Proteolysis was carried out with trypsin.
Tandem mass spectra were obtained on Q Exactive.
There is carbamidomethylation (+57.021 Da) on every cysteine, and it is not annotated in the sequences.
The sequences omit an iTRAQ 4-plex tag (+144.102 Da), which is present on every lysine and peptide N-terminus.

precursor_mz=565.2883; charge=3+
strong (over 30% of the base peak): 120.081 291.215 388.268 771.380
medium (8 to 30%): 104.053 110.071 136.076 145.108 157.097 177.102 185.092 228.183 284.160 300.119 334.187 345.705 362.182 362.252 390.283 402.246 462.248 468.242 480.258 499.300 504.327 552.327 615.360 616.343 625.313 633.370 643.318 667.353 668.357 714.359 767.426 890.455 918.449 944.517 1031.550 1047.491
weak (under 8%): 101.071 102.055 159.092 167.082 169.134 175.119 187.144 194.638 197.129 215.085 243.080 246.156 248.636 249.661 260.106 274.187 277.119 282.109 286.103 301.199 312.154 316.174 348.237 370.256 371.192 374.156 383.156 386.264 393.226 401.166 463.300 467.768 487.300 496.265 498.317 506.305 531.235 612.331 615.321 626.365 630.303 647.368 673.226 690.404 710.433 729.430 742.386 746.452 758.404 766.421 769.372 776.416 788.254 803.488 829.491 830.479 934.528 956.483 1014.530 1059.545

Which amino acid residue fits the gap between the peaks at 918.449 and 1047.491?
Spacing 129.042 -> glutamate (E), residue mass 129.043.

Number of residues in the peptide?
12 residues in total.

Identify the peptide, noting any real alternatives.
TFSYAGFEMQPK (confidence 99%)

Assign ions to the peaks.
mz,ion
101.071,immonium Q
102.055,immonium E
104.053,immonium M
120.081,immonium F
136.076,immonium Y
145.108,cleaved tag
194.638,y2²⁺
246.156,b1
260.106,internal MQ
274.187,y1-NH3
277.119,internal FE
291.215,y1
370.256,y2-H2O
388.268,y2
393.226,b2
462.248,y6²⁺
480.258,b3
498.317,y3-H2O
499.300,y3-NH3
625.313,b4-H2O
643.318,b4
647.368,y4
714.359,b5
758.404,y5-H2O
771.380,b6
776.416,y5
890.455,a7
918.449,b7
1047.491,b8

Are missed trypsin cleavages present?
No missed cleavages.